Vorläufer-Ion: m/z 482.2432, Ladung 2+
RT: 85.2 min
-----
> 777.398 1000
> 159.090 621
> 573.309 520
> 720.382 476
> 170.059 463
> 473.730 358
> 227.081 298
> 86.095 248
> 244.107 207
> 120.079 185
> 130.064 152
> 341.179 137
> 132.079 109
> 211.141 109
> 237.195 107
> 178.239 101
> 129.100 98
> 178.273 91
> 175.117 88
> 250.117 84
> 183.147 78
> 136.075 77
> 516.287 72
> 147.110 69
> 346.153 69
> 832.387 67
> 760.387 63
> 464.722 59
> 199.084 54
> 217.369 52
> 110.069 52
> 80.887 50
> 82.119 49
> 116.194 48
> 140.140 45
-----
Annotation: {"175.117": "y(1) +R", "516.287": "y(4) +NLN", "573.309": "y(5) +G", "720.382": "y(6) +F", "777.398": "y(7) +G", "244.107": "b(2) +WG", "473.730": "precursor-NH3++", "86.095": "Imm-L/I", "120.079": "Imm-F", "159.090": "Imm-W"}
First choice: WGFGNLNR
Estimated probability: 0.99
Alternative assignments: none
Modifications: none
Elemental formula: C44H62N14O11
Calculated mass: 962.4722 Da
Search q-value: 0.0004
Order not shown by the fragments: N5-N7

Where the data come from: Conditions of this sample: organism: Saccharomyces cerevisiae. Cleaved with trypsin. Fragmentation method: HCD.